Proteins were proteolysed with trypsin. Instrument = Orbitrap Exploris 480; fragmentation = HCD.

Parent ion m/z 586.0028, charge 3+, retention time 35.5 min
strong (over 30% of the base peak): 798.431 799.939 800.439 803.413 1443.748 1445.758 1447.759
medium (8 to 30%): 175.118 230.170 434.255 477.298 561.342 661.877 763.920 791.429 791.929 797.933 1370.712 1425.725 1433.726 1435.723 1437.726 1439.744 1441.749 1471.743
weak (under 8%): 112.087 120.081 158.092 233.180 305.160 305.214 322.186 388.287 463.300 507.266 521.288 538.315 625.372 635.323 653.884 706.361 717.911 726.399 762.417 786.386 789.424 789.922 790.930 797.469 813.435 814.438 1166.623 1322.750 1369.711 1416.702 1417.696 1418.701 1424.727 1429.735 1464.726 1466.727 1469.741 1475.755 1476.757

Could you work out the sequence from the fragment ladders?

The precursor ion at m/z 586.0028 carries charge 3+, so its neutral mass is 1754.987 Da.

y-ion series, C-terminus onward, starting at 19.018 (water plus a proton):
y1 175.118: +156.100 = R
y2 322.186: +147.068 = F
y4 507.266: +185.080 = possibly A + N, or G + Q (order not shown)
y5 635.323: +128.057 = Q
y6 706.361: +71.038 = A
y7 803.413: +97.052 = P
y9 1322.750: +519.337 = possibly K(+304.21) + S (order not shown)
Gap between the last y ion and the whole peptide (MH+): 433.24 = E with the terminal +304.21

Stepping through the b ions from the N-terminus, beginning from a proton (1.007):
b1 434.255: +433.248 = E with the terminal +304.21
b2 521.288: +87.033 = S

b 521.288 plus y 803.413 differs from the neutral mass plus two protons by 432.30 = K(+304.21)

Partial sequence: [TMTpro]-ESK[TMTpro]PAQ<gap 185.080>FR.

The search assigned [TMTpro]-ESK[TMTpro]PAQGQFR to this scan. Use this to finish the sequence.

Gap 185.080 -> GQ (185.080)
Whole peptide: calculated 1754.992 Da, measured 1754.987.

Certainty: confident, 99%
Peak assignments:
  112.087 immonium R-NH3
  120.081 immonium F
  158.092 y1-NH3+
  175.118 y1+
  305.160 y2-NH3+
  305.214 whole tag
  322.186 y2+
  434.255 b1+
  477.298 b3++
  507.266 y4+
  521.288 b2+
  561.342 b5++
  625.372 b6++
  635.323 y5+
  653.884 b7++
  661.877 y9++
  706.361 y6+
  717.911 b8++
  786.386 y7-NH3+
  803.413 y7+
  1322.750 y9+